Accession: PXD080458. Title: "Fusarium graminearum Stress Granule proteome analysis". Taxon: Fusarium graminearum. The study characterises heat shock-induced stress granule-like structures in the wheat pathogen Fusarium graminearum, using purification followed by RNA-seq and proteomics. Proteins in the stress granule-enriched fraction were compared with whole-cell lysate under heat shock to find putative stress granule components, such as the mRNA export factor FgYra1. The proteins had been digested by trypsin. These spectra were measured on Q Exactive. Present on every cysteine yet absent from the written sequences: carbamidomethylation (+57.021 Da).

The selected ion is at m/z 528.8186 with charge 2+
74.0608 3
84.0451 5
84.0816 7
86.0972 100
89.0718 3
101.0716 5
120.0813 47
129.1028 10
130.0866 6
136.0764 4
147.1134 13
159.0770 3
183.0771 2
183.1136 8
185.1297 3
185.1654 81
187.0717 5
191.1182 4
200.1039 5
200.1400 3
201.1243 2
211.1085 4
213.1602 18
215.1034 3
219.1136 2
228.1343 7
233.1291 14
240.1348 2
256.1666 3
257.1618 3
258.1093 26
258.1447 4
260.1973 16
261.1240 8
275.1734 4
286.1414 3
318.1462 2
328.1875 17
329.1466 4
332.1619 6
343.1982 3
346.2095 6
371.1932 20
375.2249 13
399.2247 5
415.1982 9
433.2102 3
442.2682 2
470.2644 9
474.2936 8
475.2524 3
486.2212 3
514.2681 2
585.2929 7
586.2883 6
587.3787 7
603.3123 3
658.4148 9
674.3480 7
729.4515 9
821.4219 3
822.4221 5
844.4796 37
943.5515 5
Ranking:
#1 LVDAALVDLK, probability 0.99
Modified residues: none; Formula: C48H85N11O15; Calculated monoisotopic mass: 1055.6227 Da; Precursor mass error: -0.0 ppm; Share of listed intensity explained: 67%; Backbone bonds with an ion: 9 of 9; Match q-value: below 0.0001; Protein match: Malate dehydrogenase (FUG_LOCUS477691, A0A2H3HBP4); Residues: 311-320; Taxon: Gibberella zeae; Neutral mass: 1055.623 Da
Interpreted peaks:
84.0816: imm(K-NH3)
86.0972: imm(L/I)
129.1028: y1-H2O
130.0866: y1-NH3
147.1134: y1
159.0770: internal DA-CO
185.1297: internal AL
185.1654: a2
187.0717: internal DA
213.1602: b2
215.1034: internal VD
256.1666: internal AAL
258.1093: internal DAA
260.1973: y2
286.1414: internal VDA
328.1875: b3
371.1932: internal DAAL
375.2249: y3
399.2247: b4
442.2682: a5
470.2644: b5
474.2936: y4
587.3787: y5
658.4148: y6
729.4515: y7
844.4796: y8
943.5515: y9
Probable co-eluting peptide: LNPYATVFAQEAQK, 3+, precursor 527.28. Ions: b2 228.1343, y2 275.1734, y3 346.2095, y4 475.2524, y5 603.3123, y6 674.3480, y7 821.4219